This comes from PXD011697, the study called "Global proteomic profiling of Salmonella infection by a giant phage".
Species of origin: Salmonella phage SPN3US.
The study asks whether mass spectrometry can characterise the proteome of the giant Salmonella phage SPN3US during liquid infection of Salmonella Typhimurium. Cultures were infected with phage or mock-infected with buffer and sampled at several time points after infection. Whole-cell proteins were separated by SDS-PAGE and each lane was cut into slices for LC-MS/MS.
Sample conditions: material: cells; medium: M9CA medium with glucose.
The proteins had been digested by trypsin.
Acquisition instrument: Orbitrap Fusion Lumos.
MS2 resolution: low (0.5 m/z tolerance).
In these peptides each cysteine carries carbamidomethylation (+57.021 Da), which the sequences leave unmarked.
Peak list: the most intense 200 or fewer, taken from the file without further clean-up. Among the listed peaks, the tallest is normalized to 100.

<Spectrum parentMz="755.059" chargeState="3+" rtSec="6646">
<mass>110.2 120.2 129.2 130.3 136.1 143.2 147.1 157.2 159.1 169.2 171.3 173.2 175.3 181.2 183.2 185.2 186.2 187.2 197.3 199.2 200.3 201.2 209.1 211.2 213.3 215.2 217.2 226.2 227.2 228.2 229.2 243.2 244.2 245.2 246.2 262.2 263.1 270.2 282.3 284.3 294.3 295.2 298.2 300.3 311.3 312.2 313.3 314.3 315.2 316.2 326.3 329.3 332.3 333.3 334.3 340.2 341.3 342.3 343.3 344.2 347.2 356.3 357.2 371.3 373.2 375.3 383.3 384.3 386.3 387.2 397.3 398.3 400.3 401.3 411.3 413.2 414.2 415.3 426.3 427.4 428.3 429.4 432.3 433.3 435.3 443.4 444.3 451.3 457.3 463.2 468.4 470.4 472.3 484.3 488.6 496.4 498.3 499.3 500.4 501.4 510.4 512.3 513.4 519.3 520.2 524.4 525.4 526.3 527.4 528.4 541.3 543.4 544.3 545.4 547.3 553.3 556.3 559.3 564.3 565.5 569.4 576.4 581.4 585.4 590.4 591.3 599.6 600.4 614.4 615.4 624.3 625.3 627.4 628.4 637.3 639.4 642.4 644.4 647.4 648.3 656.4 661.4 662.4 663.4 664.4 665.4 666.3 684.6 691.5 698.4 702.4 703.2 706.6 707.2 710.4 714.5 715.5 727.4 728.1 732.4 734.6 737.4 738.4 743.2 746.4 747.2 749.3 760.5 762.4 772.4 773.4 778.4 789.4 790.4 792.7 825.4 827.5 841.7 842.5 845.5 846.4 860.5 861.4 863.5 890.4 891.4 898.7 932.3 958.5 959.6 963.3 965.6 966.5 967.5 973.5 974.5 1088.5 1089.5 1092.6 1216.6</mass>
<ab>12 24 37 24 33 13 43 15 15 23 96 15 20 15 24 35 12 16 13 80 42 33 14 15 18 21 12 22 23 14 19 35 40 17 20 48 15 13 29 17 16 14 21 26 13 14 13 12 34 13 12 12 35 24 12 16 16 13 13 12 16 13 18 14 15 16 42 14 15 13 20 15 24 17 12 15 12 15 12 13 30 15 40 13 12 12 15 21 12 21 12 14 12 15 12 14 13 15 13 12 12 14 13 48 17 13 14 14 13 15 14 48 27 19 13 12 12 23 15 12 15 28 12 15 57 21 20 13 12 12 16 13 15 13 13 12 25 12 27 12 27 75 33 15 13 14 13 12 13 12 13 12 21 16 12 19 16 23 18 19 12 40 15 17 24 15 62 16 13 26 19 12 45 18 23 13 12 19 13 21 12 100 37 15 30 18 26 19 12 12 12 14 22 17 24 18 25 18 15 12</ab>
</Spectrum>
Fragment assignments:
- y1-H2O, 129.2
- imm Y, 136.1
- y1, 147.1
- a2, 171.3
- b2-H2O, 181.2
- b2, 199.2
- y2, 262.2
- b3, 300.3
- y3, 375.3
- b4-H2O, 383.3
- b4-H2O isotope, 384.3
- y4, 432.3
- y4 isotope, 433.3
- b5, 498.3
- y5, 519.3
- y5 isotope, 520.2
- b6, 569.4
- y6, 590.4
- y6 isotope, 591.3
- y13 2+ or y7-NH3, 644.4
- y7, 661.4
- y7 isotope, 662.4
- b13 2+, 702.4
- b7, 732.4
- parent-H2O 3+, 749.3
- y8, 789.4
- y8 isotope, 790.4
- y9, 860.5
- y9 isotope, 861.4
- b8, 863.5
- b9-H2O, 958.5
- y10, 973.5
- y10 isotope, 974.5
- y11, 1088.5
- y11 isotope, 1089.5
- y12, 1216.6
Best hit: VVTTPAYMLAQDIAQAASGIDK, 99%
Molecular formula: C99H163N25O33S
Explained intensity: 30%
Precursor neutral mass: 2262.155 Da
Residues the ladder does not order: T4-P5, L9-A10